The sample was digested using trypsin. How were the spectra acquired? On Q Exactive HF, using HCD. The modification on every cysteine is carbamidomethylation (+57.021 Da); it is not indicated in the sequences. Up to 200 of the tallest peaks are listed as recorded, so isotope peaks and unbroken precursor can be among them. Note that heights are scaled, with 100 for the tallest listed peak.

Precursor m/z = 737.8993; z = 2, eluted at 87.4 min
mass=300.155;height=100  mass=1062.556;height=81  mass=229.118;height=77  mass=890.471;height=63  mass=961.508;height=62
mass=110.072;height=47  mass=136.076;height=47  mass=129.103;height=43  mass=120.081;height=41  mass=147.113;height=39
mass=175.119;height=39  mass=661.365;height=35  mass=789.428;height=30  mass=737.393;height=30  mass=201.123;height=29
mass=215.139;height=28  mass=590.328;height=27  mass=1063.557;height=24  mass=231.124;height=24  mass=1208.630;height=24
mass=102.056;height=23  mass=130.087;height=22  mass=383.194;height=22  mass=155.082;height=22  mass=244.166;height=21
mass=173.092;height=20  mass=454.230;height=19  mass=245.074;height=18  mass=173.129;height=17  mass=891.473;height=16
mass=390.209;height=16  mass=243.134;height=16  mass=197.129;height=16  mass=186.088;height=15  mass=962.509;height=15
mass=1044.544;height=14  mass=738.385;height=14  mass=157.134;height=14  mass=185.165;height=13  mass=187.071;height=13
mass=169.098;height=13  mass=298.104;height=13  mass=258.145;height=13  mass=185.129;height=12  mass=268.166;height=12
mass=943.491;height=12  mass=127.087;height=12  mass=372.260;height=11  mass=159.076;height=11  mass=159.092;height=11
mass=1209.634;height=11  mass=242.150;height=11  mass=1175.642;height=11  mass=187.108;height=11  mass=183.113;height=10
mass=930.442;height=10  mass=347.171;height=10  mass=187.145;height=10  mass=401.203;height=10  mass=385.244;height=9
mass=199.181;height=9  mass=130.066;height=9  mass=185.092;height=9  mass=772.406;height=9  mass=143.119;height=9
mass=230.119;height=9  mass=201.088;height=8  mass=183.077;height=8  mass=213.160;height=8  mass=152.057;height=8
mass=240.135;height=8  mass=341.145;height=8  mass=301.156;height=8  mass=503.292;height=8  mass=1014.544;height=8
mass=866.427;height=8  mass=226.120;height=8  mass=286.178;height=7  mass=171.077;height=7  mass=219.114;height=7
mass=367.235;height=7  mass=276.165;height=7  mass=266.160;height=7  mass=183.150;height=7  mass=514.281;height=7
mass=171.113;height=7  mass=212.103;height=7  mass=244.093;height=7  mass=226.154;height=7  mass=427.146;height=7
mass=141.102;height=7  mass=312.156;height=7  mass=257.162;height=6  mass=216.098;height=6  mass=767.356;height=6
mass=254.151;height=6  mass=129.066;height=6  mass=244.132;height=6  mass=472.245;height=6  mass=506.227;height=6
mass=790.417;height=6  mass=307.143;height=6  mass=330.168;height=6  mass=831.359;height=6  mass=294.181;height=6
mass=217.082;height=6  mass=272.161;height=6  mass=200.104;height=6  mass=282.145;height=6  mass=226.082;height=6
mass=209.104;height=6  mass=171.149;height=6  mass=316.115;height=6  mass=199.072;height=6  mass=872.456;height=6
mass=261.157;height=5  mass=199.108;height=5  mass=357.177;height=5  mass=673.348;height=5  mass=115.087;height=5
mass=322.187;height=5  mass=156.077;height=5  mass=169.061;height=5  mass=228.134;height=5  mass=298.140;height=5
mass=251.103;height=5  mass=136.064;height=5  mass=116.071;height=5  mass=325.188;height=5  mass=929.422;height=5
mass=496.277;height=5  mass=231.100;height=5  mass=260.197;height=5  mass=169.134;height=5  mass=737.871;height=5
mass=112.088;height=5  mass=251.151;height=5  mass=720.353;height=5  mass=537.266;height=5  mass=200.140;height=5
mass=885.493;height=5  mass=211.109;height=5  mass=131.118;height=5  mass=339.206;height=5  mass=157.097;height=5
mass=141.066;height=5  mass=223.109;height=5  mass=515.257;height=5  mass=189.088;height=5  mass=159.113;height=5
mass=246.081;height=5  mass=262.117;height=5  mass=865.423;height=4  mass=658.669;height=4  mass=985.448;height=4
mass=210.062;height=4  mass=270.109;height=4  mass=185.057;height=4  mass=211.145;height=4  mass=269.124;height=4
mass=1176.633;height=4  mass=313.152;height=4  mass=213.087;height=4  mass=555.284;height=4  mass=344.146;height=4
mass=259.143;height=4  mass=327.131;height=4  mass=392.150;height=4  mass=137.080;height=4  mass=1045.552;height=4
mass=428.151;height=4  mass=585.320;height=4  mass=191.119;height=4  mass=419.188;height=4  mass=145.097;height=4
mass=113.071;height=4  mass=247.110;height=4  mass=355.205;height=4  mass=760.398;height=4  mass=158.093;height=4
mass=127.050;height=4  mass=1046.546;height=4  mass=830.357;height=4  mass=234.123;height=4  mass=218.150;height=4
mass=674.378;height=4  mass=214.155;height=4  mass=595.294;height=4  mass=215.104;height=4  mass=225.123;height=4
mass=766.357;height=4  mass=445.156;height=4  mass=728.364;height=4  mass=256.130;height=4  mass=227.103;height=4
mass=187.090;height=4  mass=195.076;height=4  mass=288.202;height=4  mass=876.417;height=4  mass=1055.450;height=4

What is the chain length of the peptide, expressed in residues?
A total of 14 residues.

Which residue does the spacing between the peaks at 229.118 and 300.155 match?
The separation is 71.037, consistent with alanine (A) at residue mass 71.037.

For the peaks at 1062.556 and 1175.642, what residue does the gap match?
Subtraction gives 113.086, which matches the residue mass of leucine or isoleucine (L/I) (113.084).

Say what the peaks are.
y1: 175.119
y2: 276.165
y3: 390.209
y4: 503.292
y5: 590.328
y6: 661.365
y7: 789.428
y8: 890.471
y9: 961.508
y10: 1062.556
y11: 1175.642
b2: 229.118
b3: 300.155
b6: 585.320
y1-17: 158.093
y2-17: 259.143
y8-18: 872.456
y9-18: 943.491
y10-18: 1044.544
b2-18: 211.109
b3-18: 282.145
b5-18: 496.277
a2: 201.123
a3: 272.161
int ALT-18: 268.166
int ALT: 286.178
int N(deam)ALT: 401.203
R-17 immonium: 112.088
b3 iso1: 301.156
y8 iso1: 891.473
y9 iso1: 962.509
y10-18 iso1: 1045.552
y10 iso1: 1063.557

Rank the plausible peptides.
1. LN(deam)ALTATQASINTR | 98%

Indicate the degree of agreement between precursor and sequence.
The computed m/z is 737.8966; the error is therefore +3.6 ppm.

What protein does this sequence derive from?
EGF-like domain-containing protein (kola-3, H2KYC9, Caenorhabditis elegans), residues 160 to 173.

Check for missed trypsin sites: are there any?
Missed sites: 0.

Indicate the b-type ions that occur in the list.
b2, b3 and b6.